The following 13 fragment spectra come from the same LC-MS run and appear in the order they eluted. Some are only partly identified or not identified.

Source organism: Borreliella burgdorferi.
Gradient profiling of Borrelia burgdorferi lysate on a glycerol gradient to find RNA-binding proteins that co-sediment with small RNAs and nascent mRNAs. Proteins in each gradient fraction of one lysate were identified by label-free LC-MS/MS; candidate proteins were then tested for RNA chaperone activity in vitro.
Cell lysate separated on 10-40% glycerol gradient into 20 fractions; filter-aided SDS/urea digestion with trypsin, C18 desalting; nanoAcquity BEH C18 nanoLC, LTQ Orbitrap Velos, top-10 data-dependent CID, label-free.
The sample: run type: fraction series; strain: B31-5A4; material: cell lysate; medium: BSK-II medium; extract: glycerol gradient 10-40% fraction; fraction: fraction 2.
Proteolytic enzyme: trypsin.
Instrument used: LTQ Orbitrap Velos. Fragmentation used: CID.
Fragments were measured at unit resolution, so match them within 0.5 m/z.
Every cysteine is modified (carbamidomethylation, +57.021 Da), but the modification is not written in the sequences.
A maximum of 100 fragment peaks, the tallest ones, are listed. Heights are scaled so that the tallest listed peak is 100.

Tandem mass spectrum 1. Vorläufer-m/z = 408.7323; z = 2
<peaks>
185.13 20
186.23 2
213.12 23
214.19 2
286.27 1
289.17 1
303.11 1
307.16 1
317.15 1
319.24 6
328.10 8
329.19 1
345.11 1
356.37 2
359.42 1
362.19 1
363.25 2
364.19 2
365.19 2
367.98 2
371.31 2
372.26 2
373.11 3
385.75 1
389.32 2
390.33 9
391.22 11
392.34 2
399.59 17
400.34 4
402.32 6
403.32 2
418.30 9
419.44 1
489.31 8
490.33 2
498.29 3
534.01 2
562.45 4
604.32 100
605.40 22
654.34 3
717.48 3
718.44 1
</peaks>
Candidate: VLDAVRGS 99%
Chemical formula: C34H61N11O12
Mass error: -0.1 ppm
Species: Bos taurus
Fragment annotation:
185.13 a2
213.12 b2
319.24 y3
328.10 b3
371.31 a4
399.59 precursor-H2O++
418.30 y4
419.44 y4 M+1
489.31 y5
490.33 y5 M+1
498.29 b5
604.32 y6
605.40 y6 M+1
654.34 b6
717.48 y7
718.44 y7 M+1

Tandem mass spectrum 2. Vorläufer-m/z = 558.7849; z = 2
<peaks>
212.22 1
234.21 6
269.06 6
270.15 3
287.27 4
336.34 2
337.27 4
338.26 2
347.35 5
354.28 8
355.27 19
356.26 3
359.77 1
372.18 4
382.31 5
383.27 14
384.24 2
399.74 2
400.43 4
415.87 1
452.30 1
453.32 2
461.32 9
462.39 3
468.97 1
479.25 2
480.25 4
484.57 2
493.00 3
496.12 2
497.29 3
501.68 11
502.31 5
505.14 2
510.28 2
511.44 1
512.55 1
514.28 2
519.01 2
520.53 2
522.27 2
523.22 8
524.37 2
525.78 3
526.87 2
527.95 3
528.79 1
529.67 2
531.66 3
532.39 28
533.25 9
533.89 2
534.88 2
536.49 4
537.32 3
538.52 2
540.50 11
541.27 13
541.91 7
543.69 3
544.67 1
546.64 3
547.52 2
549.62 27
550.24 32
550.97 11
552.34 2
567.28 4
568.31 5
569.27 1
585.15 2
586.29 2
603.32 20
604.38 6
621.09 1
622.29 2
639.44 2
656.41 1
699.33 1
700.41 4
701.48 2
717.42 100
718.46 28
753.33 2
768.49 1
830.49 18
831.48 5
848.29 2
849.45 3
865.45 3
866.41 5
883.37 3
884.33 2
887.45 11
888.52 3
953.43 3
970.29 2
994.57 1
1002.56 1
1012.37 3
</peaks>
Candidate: NN(+0.98)GINAANLSK 95%
Chemical formula: C45H77N15O18
Mass error: -1.7 ppm
Species: Borreliella burgdorferi
Fragment annotation:
234.21 y2
269.06 b3-H2O
287.27 b3
347.35 y3
372.18 a4
383.27 b4-NH3
384.24 b4-NH3 M+1
461.32 y4
462.39 y4 M+1
497.29 b5-NH3
501.68 y10++
514.28 b5
532.39 y5
533.25 y5 M+1
550.24 precursor-H2O++
567.28 b6-H2O
568.31 b6-NH3
569.27 b6-NH3 M+1
603.32 y6
604.38 y6 M+1
700.41 y7-NH3
701.48 y7-NH3 M+1
717.42 y7
718.46 y7 M+1
830.49 y8
831.48 y8 M+1
865.45 b9-H2O
866.41 b9-NH3
883.37 b9
884.33 b9 M+1
887.45 y9
888.52 y9 M+1
953.43 b10-NH3

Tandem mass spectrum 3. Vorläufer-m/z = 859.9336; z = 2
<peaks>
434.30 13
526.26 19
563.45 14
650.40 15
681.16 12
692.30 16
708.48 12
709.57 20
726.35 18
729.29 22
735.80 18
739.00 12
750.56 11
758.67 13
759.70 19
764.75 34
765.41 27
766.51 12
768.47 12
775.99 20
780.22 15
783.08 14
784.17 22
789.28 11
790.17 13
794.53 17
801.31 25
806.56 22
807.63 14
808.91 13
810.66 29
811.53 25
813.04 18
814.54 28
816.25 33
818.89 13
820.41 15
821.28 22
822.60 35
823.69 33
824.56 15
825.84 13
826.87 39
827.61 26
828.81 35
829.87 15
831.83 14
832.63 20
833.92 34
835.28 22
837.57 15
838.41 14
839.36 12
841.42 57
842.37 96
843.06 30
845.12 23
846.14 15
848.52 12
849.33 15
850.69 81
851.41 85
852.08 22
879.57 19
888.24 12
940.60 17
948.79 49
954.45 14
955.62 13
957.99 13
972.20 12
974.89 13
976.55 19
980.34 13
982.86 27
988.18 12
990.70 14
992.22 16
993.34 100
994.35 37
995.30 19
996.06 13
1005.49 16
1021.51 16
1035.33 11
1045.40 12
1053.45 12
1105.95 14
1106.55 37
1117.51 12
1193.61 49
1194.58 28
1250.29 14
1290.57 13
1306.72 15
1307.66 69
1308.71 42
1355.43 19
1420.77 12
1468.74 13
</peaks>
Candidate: LANINSLNNN(+0.98)SESLSK 55% or LANINSLN(+0.98)NNSESLSK 20% or LANINSLNN(+0.98)NSESLSK 20%
Same sequence; the site is what is uncertain.
Species: Borreliella burgdorferi
Fragment annotation for the leading candidate:
434.30 y4
526.26 b5
563.45 y5
650.40 y6
708.48 b7-H2O
726.35 b7
765.41 y7
766.51 y7 M+1
850.69 precursor-H2O++
879.57 y8
954.45 b9
993.34 y9
994.35 y9 M+1
1106.55 y10
1193.61 y11
1194.58 y11 M+1
1307.66 y12
1308.71 y12 M+1
1420.77 y13
1468.74 b14-NH3

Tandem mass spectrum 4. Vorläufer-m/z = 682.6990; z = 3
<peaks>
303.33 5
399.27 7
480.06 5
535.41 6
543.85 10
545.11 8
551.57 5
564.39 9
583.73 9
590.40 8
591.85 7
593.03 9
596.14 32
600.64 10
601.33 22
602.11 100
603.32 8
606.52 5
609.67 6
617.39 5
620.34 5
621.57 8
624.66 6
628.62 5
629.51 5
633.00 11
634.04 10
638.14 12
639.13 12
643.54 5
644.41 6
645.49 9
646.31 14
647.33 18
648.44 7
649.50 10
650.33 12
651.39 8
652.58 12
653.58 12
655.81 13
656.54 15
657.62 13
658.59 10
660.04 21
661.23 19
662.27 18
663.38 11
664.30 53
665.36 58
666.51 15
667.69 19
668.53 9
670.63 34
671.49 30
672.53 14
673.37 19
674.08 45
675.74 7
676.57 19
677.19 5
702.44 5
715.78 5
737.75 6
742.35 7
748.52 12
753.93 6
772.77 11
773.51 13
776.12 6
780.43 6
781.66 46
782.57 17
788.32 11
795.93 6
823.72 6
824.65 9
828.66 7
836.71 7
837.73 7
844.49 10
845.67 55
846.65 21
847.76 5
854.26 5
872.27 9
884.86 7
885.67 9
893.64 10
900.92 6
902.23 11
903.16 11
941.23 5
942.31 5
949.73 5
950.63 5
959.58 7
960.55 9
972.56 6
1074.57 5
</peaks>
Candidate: LELKGTSDKNN(+0.98)GSGVLEGVK 60% or LELKGTSDKNNGSGVLEGVK selected as M+1 25%
Either deamidation, or the instrument picked a heavier isotope.
Fragment annotation for the leading candidate:
303.33 y3
543.85 b10++
601.33 b11++ or b18+++
602.11 y12++ or y18+++
644.41 y6
664.30 b13-H2O++
673.37 b13++
781.66 y16++
788.32 y8
844.49 b8
845.67 y9
846.65 y9 M+1
900.92 b18++
960.55 y10
972.56 b9
1074.57 y11

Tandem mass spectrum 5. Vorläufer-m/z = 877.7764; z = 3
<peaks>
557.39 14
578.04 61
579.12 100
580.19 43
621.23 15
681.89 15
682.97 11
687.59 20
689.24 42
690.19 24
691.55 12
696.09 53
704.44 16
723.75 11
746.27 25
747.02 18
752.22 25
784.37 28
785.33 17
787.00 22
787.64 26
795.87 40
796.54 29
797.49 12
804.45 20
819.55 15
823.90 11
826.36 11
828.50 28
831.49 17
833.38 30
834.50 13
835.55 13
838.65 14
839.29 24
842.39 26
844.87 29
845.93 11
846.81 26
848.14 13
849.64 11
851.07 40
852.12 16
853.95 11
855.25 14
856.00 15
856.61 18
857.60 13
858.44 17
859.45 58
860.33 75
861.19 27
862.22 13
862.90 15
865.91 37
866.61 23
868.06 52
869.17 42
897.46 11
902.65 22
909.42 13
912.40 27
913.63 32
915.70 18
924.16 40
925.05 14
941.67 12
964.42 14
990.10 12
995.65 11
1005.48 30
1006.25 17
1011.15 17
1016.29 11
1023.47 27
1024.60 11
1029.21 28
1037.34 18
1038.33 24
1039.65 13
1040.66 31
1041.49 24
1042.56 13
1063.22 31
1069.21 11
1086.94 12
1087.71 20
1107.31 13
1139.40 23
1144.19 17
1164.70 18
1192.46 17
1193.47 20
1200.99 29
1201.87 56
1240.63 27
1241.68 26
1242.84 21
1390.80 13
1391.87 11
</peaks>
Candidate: TKDLVFTKENTITVQ(+0.98)QYNSN(+0.98)GTK 50% or TKDLVFTKEN(+0.98)TITVQQYNSN(+0.98)GTK 20% or TKDLVFTKENTITVQ(+0.98)QYN(+0.98)SNGTK 10% or TKDLVFTKENTITVQQ(+0.98)YNSN(+0.98)GTK 5%
Same sequence; the site is what is uncertain.
Species: Borreliella burgdorferi
Fragment annotation for the leading candidate:
557.39 b5
621.23 y6 or y11++
696.09 b12++
704.44 b6
784.37 y7
795.87 b14++
860.33 b15++
912.40 y8
964.42 y17++
1038.33 y18++
1063.22 b18++
1087.71 y19++
1144.19 y20++
1201.87 y21++
1390.80 b12
1391.87 b12 M+1

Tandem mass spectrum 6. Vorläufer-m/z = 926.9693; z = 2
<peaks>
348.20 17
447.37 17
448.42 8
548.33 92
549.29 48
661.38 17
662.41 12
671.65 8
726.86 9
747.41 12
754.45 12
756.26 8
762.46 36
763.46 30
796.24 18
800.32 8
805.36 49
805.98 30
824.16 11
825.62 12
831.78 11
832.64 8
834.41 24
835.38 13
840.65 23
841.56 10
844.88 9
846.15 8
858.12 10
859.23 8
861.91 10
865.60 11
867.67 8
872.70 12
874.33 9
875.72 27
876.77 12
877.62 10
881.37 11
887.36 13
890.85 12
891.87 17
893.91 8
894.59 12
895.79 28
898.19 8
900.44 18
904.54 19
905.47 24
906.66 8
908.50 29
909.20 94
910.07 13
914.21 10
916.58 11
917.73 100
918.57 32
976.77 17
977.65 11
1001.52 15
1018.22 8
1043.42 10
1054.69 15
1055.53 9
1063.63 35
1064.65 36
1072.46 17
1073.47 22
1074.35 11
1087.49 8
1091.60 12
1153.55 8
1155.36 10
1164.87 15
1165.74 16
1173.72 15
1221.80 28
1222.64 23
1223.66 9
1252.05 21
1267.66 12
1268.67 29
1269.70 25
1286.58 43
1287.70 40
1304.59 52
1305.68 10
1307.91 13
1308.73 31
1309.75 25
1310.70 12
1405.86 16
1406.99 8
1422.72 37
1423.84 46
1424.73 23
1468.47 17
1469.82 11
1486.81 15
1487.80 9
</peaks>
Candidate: TAAWN(+0.98)SGTSTLTITVNSK 85%
Chemical formula: C79H129N21O30
Mass error: +1.4 ppm
Species: Borreliella burgdorferi
Fragment annotation:
348.20 y3
447.37 y4
548.33 y5
661.38 y6
762.46 y7
805.36 y15++
867.67 y17-H2O++
917.73 precursor-H2O++
1063.63 y10
1073.47 b11-H2O
1074.35 b11-H2O M+1
1091.60 b11
1221.80 y12
1222.64 y12 M+1
1308.73 y13
1309.75 y13 M+1
1423.84 y14
1424.73 y14 M+1

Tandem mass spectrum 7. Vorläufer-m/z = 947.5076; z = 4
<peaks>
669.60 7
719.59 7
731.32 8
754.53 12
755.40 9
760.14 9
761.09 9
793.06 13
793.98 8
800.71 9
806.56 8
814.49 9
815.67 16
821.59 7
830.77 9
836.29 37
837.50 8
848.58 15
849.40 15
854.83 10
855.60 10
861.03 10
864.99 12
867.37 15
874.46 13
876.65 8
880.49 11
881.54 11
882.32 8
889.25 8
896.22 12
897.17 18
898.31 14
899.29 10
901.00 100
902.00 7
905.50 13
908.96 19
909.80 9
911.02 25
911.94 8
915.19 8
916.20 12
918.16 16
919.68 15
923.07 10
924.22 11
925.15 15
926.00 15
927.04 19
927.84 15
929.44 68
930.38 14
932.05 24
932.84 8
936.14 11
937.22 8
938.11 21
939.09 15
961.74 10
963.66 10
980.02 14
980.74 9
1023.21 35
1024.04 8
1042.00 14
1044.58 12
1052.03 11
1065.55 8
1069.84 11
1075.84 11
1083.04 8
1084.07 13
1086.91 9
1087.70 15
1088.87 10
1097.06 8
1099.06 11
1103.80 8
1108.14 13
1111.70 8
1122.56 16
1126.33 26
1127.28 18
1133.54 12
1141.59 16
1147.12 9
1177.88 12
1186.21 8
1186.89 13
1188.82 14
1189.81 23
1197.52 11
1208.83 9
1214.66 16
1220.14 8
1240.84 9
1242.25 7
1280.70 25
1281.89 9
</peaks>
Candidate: unidentified

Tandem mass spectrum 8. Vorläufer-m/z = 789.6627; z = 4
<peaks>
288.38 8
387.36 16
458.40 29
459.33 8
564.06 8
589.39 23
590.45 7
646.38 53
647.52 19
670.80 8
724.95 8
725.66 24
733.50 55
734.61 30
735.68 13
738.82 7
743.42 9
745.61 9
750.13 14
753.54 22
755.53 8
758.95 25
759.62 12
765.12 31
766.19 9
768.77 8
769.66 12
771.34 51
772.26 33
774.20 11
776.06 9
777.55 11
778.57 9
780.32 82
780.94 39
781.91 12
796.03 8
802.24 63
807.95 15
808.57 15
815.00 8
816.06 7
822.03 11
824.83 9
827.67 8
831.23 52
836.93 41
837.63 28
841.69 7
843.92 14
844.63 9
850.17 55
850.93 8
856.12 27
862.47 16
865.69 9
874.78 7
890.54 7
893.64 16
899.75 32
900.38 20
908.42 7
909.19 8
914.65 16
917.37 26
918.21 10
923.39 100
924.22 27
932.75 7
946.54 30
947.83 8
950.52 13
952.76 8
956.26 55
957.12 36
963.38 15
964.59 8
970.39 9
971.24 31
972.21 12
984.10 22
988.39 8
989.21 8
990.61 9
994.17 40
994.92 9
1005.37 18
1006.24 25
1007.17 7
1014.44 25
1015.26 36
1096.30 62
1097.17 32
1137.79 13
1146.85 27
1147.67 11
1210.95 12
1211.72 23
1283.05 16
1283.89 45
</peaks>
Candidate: ADINSLVLSGRLTRDSELSYTESGMAVLR selected as M+2 99%
Chemical formula: C133H225N39O47S
Species: Borreliella burgdorferi
Fragment annotation:
288.38 y2
387.36 y3
458.40 y4
459.33 y4 M+1
589.39 y5
590.45 y5 M+1
646.38 y6
647.52 y6 M+1
733.50 y7
734.61 y7 M+1
765.12 b21+++
836.93 b23+++
850.17 b16++
862.47 y8
899.75 b25+++
914.65 b17++
923.39 b26+++
956.26 b27+++
963.38 y9
971.24 b18++
994.17 b28+++
1014.44 y18++ or b19++
1096.30 b20++
1137.79 b21-H2O++
1146.85 b21++

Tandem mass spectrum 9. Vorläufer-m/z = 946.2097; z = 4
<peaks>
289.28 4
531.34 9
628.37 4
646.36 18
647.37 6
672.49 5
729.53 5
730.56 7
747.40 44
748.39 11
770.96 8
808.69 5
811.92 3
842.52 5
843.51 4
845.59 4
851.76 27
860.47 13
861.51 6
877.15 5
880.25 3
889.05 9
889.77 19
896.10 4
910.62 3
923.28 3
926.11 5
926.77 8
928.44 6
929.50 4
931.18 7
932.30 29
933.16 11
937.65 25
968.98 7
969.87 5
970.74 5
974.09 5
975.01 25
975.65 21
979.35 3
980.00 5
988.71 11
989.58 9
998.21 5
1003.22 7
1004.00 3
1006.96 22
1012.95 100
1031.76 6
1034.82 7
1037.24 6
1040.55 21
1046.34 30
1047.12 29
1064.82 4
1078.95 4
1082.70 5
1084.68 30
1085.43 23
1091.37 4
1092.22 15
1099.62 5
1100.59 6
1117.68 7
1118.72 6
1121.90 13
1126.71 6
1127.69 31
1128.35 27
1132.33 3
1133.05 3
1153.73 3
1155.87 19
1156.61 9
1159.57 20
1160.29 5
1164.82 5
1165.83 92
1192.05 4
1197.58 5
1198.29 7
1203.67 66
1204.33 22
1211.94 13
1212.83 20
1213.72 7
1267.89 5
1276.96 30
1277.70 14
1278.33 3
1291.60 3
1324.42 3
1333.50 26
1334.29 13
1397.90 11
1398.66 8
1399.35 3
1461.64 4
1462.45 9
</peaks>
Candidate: MKELAVQSGN(+0.98)GTYSDADRGSIQIEIEQLTDEINR 75% or MKELAVQ(+0.98)SGNGTYSDADRGSIQIEIEQLTDEINR 15%
Same sequence; the site is what is uncertain.
Species: Borreliella burgdorferi
Fragment annotation for the leading candidate:
289.28 y2
531.34 y4
628.37 y5-H2O
646.36 y5
647.37 y5 M+1
672.49 b6
747.40 y6
748.39 y6 M+1
770.96 b22+++
842.52 y7-H2O
851.76 b24+++
860.47 y7
861.51 y7 M+1
932.30 b26+++
975.01 b27+++
988.71 y8
989.58 y8 M+1
1012.95 b28+++
1046.34 b29+++
1084.68 b30+++
1117.68 y9
1118.72 y9 M+1
1127.69 b31+++
1155.87 b22++
1211.94 b23++ or y33-H2O+++
1276.96 b24++
1333.50 b25++ or y23++
1397.90 b26++

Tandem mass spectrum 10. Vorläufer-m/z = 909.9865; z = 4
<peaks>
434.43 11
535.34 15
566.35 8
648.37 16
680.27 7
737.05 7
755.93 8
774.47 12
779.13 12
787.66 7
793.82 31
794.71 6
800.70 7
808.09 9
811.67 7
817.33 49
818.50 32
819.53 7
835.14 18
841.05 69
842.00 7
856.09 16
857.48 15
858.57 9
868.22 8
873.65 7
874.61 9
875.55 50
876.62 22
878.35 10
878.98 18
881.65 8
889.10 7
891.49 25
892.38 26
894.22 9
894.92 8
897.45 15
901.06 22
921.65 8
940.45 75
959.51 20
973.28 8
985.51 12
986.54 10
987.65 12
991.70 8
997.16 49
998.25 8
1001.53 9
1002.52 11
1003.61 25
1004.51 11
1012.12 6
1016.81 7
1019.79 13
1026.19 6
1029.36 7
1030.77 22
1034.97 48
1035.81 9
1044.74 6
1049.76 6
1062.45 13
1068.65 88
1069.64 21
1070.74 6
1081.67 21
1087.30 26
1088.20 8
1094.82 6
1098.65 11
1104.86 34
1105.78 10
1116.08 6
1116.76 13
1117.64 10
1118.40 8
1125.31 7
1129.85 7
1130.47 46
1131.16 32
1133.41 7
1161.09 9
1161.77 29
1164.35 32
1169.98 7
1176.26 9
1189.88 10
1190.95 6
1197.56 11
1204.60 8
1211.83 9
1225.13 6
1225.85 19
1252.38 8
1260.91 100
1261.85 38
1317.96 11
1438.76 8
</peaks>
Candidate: IVKDIFGQDPNKGVNPDEAVAIGAAIQGGILTGETK selected as M+1 45% or IVKDIFGQDPNKGVN(+0.98)PDEAVAIGAAIQGGILTGETK 30% or IVKDIFGQDPN(+0.98)KGVNPDEAVAIGAAIQGGILTGETK 20%
Either deamidation, or the instrument picked a heavier isotope.
Species: Borreliella burgdorferi
Fragment annotation for the leading candidate:
434.43 y4
535.34 y5
648.37 y6
793.82 b23+++
817.33 b24+++
841.05 b25+++
857.48 y9-H2O
858.57 y9-H2O M+1
875.55 y9
876.62 y9 M+1
940.45 b28+++
985.51 y10-H2O
986.54 y10-H2O M+1
997.16 b30+++ or y21-H2O++
1003.61 y10
1004.51 y10 M+1
1019.79 b19++
1034.97 b31+++
1098.65 y11-H2O
1104.86 b21++
1116.76 y11
1117.64 y11 M+1
1130.47 b34+++
1161.09 b22++
1164.35 b35+++
1189.88 b23++
1225.13 b24++
1260.91 b25++

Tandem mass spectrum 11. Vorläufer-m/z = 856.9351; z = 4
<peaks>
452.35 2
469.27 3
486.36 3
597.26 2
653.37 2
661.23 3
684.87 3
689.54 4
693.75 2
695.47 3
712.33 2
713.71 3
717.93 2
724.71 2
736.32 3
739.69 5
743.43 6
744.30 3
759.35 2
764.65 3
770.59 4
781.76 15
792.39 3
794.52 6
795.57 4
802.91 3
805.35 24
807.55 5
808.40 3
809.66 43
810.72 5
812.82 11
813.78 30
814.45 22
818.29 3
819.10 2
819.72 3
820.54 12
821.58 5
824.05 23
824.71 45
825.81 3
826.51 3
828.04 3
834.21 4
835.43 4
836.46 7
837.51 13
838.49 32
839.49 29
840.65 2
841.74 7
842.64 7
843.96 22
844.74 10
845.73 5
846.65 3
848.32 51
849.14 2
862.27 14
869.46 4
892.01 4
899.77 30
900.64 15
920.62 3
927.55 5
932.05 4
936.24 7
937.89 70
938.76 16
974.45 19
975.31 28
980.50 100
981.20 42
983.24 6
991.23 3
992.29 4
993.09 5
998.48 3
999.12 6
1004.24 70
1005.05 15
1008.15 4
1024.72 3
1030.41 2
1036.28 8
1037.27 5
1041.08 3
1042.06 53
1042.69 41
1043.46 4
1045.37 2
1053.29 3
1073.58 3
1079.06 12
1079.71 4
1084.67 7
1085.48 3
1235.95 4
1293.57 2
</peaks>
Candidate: GDQNAQNLLGADFVKEVFNFNKGDISSPIASK selected as M+1 75%
Fragment annotation:
781.76 y21+++
805.35 y22+++
812.82 y15++
862.27 y16++ or y24+++
899.77 y25+++
937.89 y26+++
974.45 y10
980.50 y27+++
1004.24 y28+++
1042.06 y29+++

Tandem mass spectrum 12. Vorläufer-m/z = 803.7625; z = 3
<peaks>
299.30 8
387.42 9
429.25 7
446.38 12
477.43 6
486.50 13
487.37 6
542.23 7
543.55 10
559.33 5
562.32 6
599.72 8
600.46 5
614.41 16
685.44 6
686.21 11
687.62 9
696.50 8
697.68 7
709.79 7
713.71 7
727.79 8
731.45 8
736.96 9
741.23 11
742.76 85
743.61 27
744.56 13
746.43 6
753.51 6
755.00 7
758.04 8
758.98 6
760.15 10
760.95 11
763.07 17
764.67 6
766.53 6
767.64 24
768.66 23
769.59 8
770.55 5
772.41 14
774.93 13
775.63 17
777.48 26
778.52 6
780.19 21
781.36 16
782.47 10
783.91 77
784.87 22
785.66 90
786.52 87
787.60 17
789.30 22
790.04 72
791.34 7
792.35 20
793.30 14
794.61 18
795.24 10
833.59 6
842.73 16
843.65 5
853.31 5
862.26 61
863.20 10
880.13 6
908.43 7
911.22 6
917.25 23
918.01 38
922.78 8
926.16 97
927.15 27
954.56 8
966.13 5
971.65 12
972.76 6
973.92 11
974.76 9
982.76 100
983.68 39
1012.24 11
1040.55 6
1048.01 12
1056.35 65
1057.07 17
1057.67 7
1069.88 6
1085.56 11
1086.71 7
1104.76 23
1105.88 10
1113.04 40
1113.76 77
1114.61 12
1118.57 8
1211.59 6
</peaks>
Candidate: AINFIQTTEGNLNEVEKVLVR with a sodium ion in place of a proton (+21.982 Da) (unlocalised) 90%
Species: Borreliella burgdorferi
Fragment annotation:
299.30 b3
387.42 y3
429.25 b4-NH3
446.38 b4
486.50 y4 or y8++
542.23 b5-NH3
543.55 y9++
559.33 b5
599.72 y10++
614.41 y5
685.44 y12++
742.76 y19+++
760.95 y13++
842.73 y7
843.65 y7 M+1
862.26 y15++
926.16 y16++
971.65 y8
972.76 y8 M+1
982.76 y17++
1012.24 b18++
1040.55 b9
1056.35 y18++
1085.56 y9
1086.71 y9 M+1
1113.04 y19++
1211.59 b11

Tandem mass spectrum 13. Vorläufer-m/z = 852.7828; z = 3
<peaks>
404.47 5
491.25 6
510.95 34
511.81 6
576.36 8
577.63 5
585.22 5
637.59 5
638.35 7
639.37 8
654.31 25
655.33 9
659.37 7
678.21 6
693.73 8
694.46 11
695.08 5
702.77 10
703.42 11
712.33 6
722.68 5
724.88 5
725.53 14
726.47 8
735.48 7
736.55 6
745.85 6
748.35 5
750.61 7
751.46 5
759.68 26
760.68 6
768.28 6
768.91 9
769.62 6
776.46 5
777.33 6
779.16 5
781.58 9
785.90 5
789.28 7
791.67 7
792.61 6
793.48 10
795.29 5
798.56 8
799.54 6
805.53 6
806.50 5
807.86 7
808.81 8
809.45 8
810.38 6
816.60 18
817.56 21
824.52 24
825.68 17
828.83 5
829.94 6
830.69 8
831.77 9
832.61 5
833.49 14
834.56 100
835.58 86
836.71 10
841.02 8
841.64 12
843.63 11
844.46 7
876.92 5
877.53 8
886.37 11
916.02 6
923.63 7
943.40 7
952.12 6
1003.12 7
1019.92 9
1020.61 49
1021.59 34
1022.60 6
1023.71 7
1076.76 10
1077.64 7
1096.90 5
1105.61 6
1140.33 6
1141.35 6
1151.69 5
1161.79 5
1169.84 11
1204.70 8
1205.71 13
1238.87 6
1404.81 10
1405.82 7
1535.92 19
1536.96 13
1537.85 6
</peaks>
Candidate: IYSIEELIDKISMPVVAYSGEAK selected as M+1 99%
Chemical formula: C116H187N25O37S
Species: Borreliella burgdorferi
Fragment annotation:
491.25 y5
510.95 y10++
576.36 y11++
654.31 y6
655.33 y6 M+1
702.77 b12++
735.48 b6
759.68 b13-H2O++
824.52 y8
923.63 y9
1020.61 y10
1021.59 y10 M+1
1076.76 b19++ or b9
1140.33 y21++
1151.69 y11
1169.84 b21++
1204.70 b10
1404.81 b12
1405.82 b12 M+1
1535.92 b13
1536.96 b13 M+1